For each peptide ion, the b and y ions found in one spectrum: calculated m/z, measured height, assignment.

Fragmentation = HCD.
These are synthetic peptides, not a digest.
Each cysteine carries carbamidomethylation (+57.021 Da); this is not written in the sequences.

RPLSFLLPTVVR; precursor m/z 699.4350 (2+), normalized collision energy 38
175.119 (100) y1
274.187 (9) y2
373.256 (5) y3
414.261 (9) b7^2+
571.356 (32) y5
601.346 (14) b5
684.440 (18) y6
714.430 (36) b6
797.524 (23) y7
827.514 (68) b7
944.593 (14) y8
1025.614 (23) b9
1031.625 (41) y9
1124.683 (18) b10
1144.709 (23) y10
1223.751 (14) b11
1241.762 (77) y11

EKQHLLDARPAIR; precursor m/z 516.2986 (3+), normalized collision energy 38
175.119 (21) y1
228.650 (3) y4^2+
258.145 (3) b2
288.203 (2) y2
342.219 (100) y6^2+
386.203 (4) b3
399.733 (3) y7^2+
456.293 (27) y4
512.817 (21) y9^2+
523.262 (1) b4
581.346 (32) y10^2+
645.375 (14) y11^2+
683.431 (5) y6
709.423 (1) y12^2+
864.457 (2) b7
911.542 (1) y8

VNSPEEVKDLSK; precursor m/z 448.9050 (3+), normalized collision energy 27
147.113 (6) y1
214.119 (20) b2
234.145 (6) y2
301.151 (4) b3
345.213 (4) y6^2+
347.229 (10) y3
462.256 (6) y4
474.256 (5) y8^2+
522.782 (87) y9^2+
556.285 (2) b10^2+
566.298 (100) y10^2+
590.351 (7) y5
623.320 (58) y11^2+
689.419 (7) y6
818.462 (8) y7
947.504 (6) y8
1044.557 (11) y9

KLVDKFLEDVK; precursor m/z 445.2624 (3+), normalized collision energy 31
147.113 (75) y1
242.186 (8) b2
246.181 (100) y2
341.255 (10) b3
361.208 (12) y3
375.705 (4) y6^2+
439.753 (6) y7^2+
456.282 (14) b4
490.251 (26) y4
497.266 (10) y8^2+
544.803 (27) b9^2+
546.800 (22) y9^2+
584.377 (10) b5
594.337 (4) b10^2+
603.335 (76) y5
731.445 (4) b6
750.403 (24) y6
993.525 (12) y8
1092.594 (4) y9

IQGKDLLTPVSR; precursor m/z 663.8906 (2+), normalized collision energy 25
175.119 (5) y1
242.150 (58) b2
299.171 (12) b3
427.266 (11) b4
458.272 (54) y4
514.809 (5) y9^2+
542.293 (21) b5
543.319 (75) y10^2+
559.320 (49) y5
607.349 (55) y11^2+
655.377 (43) b6
672.404 (38) y6
768.461 (20) b7
785.488 (35) y7
869.509 (23) b8
900.515 (84) y8
1028.610 (10) y9
1085.631 (100) y10

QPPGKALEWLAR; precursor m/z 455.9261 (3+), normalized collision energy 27
175.119 (7) y1
246.156 (14) y2
273.163 (4) y4^2+
359.240 (20) y3
394.227 (1) y6^2+
493.793 (6) y8^2+
522.303 (11) y9^2+
545.319 (39) y4
570.830 (100) y10^2+
596.330 (7) b11^2+
619.356 (3) y11^2+
674.362 (25) y5
787.446 (10) y6
858.483 (13) y7
1043.600 (2) y9

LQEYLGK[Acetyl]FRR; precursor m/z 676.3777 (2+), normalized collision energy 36
175.119 (73) y1
242.150 (100) b2
353.211 (8) y5^2+
371.193 (65) b3
478.288 (6) y3
491.285 (83) y7^2+
555.806 (24) y8^2+
619.836 (47) y9^2+
705.415 (10) y5
981.563 (6) y7
1110.605 (22) y8
1177.636 (17) b9

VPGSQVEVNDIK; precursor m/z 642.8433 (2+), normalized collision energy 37
147.113 (72) y1
197.128 (19) b2
254.150 (7) b3
260.197 (100) y2
341.182 (5) b4
375.224 (16) y3
469.241 (43) b5
489.267 (38) y4
568.309 (7) b6
588.335 (35) y5
593.309 (68) y11^2+
697.352 (36) b7
717.378 (52) y6
796.420 (8) b8
816.446 (45) y7
944.505 (11) y8
1025.490 (12) b10
1031.537 (25) y9
1088.558 (62) y10
1185.611 (10) y11

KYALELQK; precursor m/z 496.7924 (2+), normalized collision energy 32
147.113 (29) y1
275.171 (24) y2
292.166 (8) b2
303.168 (2) b5^2+
363.203 (5) b3
388.255 (30) y3
476.287 (5) b4
517.298 (19) y4
605.329 (19) b5
630.382 (24) y5
701.419 (100) y6
718.413 (19) b6
846.472 (6) b7
864.483 (98) y7

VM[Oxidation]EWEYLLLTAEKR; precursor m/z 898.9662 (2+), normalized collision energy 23
175.119 (25) y1
247.111 (75) b2
303.214 (50) y2
376.154 (75) b3
503.294 (50) y4
562.233 (50) b4
604.341 (100) y5
691.276 (50) b5
717.425 (100) y6
775.914 (75) y12^2+
830.509 (100) y7
849.432 (50) y13^2+
854.339 (25) b6
943.594 (75) y8
967.423 (50) b7
1080.507 (25) b8
1106.657 (75) y9
1235.699 (50) y10
1421.779 (25) y11
1550.821 (50) y12

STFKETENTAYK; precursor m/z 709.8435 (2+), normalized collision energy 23
147.113 (21) y1
189.087 (8) b2
310.176 (35) y2
336.155 (5) b3
381.213 (8) y3
464.250 (13) b4
482.261 (6) y4
519.741 (4) b9^2+
542.269 (35) y9^2+
555.259 (5) b10^2+
593.293 (24) b5
596.304 (22) y5
615.804 (100) y10^2+
636.791 (4) b11^2+
666.328 (17) y11^2+
694.341 (11) b6
725.346 (15) y6
823.383 (17) b7
826.394 (47) y7
937.426 (9) b8
955.437 (80) y8
1038.474 (4) b9
1083.532 (27) y9
1109.511 (26) b10
1230.600 (11) y10
1272.574 (20) b11